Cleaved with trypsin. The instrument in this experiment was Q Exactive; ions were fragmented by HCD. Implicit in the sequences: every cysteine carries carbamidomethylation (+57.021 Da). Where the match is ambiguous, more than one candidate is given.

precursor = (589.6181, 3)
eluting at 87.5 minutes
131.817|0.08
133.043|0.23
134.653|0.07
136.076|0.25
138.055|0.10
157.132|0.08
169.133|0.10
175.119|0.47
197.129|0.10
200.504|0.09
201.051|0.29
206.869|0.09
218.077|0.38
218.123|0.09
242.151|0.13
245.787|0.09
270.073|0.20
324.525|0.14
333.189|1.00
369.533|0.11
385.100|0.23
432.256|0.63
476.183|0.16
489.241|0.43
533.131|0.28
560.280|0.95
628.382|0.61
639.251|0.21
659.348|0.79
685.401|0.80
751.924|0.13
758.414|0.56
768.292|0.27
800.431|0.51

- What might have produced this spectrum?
  AM[Oxidation]QEYELQVVAAQDR
Certainty: 99%
Close rivals: none

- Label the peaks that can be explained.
  175.119 (y1+ +R); 489.241 (y4+ +AQD); 560.280 (y5+ +A); 659.348 (y6+ +V); 758.414 (y7+ +V); 476.183 (b4+); 639.251 (b5+ +Y); 768.292 (b6+ +E); 242.151 (VAA internal); 136.076 (imm Y)

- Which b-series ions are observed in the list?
  b4, b5 and b6.

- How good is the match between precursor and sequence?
  By calculation the m/z is 589.6174, which means an error of +1.1 ppm.